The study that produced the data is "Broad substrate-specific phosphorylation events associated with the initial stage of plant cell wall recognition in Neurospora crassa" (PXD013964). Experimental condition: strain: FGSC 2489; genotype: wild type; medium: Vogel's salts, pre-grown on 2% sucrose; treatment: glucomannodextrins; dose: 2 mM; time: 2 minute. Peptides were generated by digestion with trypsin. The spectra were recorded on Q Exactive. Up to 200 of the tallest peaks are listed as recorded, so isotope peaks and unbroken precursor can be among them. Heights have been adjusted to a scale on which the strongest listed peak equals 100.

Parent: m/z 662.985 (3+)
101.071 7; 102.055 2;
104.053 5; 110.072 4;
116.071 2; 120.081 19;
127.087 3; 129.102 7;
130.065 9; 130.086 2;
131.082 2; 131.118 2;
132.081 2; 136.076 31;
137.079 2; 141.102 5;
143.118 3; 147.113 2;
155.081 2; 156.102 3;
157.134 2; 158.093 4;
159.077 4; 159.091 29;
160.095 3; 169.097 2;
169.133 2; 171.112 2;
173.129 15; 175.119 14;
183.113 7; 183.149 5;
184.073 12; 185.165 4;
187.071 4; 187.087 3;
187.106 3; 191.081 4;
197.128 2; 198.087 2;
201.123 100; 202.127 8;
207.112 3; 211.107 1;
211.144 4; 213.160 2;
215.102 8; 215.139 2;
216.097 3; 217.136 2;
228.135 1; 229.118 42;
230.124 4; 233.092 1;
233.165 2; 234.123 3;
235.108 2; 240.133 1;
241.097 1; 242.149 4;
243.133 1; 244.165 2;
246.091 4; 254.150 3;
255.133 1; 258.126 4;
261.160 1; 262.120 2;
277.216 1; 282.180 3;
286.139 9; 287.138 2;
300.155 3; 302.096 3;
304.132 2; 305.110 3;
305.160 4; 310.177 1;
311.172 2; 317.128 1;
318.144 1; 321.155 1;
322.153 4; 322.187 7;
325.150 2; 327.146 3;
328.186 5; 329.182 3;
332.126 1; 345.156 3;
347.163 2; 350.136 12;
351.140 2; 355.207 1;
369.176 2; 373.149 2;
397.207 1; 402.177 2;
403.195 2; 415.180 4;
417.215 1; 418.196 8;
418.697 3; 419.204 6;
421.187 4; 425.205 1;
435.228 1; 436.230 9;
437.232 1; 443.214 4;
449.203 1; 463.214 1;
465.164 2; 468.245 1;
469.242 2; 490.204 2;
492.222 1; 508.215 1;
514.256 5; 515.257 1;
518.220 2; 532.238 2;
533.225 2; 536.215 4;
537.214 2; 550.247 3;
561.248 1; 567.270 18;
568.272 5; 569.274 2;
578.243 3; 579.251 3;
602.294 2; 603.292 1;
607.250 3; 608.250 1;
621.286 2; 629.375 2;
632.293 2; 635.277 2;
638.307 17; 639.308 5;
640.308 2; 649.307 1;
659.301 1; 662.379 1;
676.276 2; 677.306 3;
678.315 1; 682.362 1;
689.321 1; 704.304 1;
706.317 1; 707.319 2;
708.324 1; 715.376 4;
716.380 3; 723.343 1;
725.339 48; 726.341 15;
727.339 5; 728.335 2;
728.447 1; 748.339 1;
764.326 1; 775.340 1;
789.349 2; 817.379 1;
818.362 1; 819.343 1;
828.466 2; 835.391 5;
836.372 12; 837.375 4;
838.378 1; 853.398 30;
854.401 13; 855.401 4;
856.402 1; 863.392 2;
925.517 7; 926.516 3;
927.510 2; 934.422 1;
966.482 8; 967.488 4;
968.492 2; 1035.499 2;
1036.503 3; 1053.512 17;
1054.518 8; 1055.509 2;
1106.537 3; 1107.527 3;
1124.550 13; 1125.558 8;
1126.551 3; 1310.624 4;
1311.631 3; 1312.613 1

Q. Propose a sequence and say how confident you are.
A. DLVDAYWASLQSAMNFR
Chance of being right: 0.99

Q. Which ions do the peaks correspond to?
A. immonium Q = 101.071, immonium M = 104.053, immonium F = 120.081, int AS-28 = 131.082, immonium Y = 136.076, immonium Y+i = 137.079, y1-17 = 158.093, int AS = 159.077, immonium W = 159.091, immonium W+i = 160.095, y1 = 175.119, int LV-28 = 185.165, int DA = 187.071, int VD-28 = 187.106, int QS-18 = 198.087, a2 = 201.123, a2+i = 202.127, int AY-28 = 207.112, b2-18 = 211.107, int LV = 213.160, int VD = 215.102, int QS = 216.097, b2 = 229.118, b2+i = 230.124, int NF-28 = 234.123, int AY = 235.108, int LQ = 242.149, int MN = 246.091, int NF = 262.120, int VDA = 286.139, y2-17 = 305.160, b3-18 = 310.177, int SLQ-18 = 311.172, int AMN = 317.128, y2 = 322.187, int WAS-18 = 327.146, b3 = 328.186, int SLQ = 329.182, int WAS = 345.156, int DAY = 350.136, int DAY+i = 351.140, y7-18(2+) = 418.196, y7-18(2+)+i = 418.697, int AYW = 421.187, b4-18 = 425.205, y3 = 436.230, y3+i = 437.232, b4 = 443.214, int VDAY = 449.203, int AYWA = 492.222, int YWAS = 508.215, int DAYW = 536.215, int DAYW+i = 537.214, y4-17 = 550.247, y4 = 567.270, y4+i = 568.272, y4+2i = 569.274, y5-17 = 621.286, y5 = 638.307, y5+i = 639.308, y5+2i = 640.308, b6-18 = 659.301, y6 = 725.339, y6+i = 726.341, y6+2i = 727.339, y7-18 = 835.391, y7-17 = 836.372, y7-17+i = 837.375, y7-17+2i = 838.378, y7 = 853.398, y7+i = 854.401, y7+2i = 855.401, y7+3i = 856.402, b7 = 863.392, b8 = 934.422, y8 = 966.482, y8+i = 967.488, y8+2i = 968.492, y9-18 = 1035.499, y9 = 1053.512, y9+i = 1054.518, y10-18 = 1106.537, y10-17 = 1107.527, y10 = 1124.550, y10+i = 1125.558, y11 = 1310.624, y11+i = 1311.631

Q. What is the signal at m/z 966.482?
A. m/z 966.482 corresponds to y8, i.e. the last 8 residues (LQSAMNFR), charge 1+.

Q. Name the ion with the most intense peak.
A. mz=201.123; ion=a2; description=the first 2 residues (DL), charge 1+, minus CO

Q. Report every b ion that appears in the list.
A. b2, b3, b4, b7 and b8.

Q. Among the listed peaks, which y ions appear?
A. y1, y2, y3, y4, y5, y6, y7, y8, y9, y10 and y11.